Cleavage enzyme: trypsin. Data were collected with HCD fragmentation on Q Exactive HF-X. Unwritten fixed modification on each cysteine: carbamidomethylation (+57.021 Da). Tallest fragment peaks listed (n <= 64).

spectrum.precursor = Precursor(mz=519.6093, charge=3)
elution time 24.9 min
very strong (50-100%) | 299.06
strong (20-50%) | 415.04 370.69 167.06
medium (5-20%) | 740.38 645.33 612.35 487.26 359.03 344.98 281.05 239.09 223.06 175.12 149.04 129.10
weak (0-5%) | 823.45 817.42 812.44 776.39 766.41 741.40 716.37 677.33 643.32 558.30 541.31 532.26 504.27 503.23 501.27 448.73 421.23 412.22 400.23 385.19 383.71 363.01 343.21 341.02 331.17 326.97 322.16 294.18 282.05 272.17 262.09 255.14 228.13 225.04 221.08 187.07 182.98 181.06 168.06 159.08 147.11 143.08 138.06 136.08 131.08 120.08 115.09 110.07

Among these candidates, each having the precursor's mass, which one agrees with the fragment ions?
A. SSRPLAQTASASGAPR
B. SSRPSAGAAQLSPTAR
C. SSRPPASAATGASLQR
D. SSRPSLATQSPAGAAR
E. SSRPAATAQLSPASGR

Answer: A

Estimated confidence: high, 99%
Identified fragments: 175.12 is y1 | 255.14 is y2-NH3 | 272.17 is y2 | 331.17 is b3 | 343.21 is y3 | 400.23 is y4 | 412.22 is b8-H2O(2+) | 421.23 is b8(2+) | 487.26 is y5 | 541.31 is b5 | 558.30 is y6 | 612.35 is b6 | 645.33 is y7 | 716.37 is y8 | 817.42 is y9 | 823.45 is b8-H2O